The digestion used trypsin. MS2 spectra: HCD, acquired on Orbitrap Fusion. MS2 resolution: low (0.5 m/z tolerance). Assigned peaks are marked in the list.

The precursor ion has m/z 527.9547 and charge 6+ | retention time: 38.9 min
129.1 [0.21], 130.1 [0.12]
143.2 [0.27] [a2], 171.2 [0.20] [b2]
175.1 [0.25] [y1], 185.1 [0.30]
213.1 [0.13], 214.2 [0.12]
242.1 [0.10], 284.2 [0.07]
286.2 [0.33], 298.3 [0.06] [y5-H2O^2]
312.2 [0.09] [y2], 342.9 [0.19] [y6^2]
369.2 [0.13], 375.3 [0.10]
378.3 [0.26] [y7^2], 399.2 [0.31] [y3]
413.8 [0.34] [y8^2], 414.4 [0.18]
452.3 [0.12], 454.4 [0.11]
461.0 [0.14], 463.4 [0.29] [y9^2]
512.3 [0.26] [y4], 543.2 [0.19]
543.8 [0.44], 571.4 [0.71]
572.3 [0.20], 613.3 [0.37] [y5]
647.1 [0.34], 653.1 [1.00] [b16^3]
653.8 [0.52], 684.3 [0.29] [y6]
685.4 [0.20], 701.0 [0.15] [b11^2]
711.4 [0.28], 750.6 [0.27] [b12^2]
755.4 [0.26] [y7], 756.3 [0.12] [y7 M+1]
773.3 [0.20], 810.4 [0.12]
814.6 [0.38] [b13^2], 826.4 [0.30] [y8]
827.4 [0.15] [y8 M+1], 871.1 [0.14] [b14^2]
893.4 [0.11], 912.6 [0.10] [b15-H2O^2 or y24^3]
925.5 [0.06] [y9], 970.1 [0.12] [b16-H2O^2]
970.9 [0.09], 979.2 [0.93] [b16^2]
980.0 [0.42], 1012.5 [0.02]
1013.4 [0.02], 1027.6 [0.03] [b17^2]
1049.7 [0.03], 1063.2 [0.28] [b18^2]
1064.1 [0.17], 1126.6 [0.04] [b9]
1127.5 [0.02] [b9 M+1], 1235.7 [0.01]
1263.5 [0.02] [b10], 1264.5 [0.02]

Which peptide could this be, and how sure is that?
GLKERYELHHHVQITDPAIVAAATLSHR
Assignment confidence: 0.99
Not ruled out: nothing close

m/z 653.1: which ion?
The signal at m/z 653.1 corresponds to b16^3, namely the first 16 residues (GLKERYELHHHVQITD), charge 3+.

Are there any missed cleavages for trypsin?
n = 2; after K3 and R5.